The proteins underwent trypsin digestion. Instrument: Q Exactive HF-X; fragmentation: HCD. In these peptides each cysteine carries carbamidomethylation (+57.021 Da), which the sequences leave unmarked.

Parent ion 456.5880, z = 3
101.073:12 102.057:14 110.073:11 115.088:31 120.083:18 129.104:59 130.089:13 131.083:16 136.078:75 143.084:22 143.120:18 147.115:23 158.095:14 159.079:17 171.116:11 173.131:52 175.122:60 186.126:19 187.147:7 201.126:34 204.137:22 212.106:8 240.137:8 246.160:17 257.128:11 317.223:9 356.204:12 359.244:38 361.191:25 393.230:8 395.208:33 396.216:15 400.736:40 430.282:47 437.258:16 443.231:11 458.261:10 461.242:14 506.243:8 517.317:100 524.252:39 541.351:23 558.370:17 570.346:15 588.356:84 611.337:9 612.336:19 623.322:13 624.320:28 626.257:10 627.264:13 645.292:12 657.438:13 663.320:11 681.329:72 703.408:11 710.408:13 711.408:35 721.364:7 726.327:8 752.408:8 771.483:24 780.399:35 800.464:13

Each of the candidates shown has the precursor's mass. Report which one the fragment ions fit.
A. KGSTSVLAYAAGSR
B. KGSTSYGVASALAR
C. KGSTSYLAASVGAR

Candidate B, KGSTSYGVASALAR. Matches among the b and y ions: 4 for A, 10 for B and 4 for C.

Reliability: 99%
Ion assignments:
131.08 → internal-AS-CO
136.08 → immonium Y
143.12 → internal-VA-CO
158.10 → y1-NH3
159.08 → internal-AS
171.12 → internal-VA
175.12 → y1
186.13 → b2
246.16 → y2
359.24 → y3
430.28 → y4
443.23 → b5-H2O
461.24 → b5
517.32 → y5
570.35 → y6-H2O
588.36 → y6
663.32 → b7-H2O
681.33 → b7
752.41 → a8
780.40 → b8
Looks chimeric with: AANVQLIGK (2+), giving b2 143.08, y1 147.12, y2 204.14, b3 257.13, y3 317.22, y5 558.37, y6 657.44, y7 771.48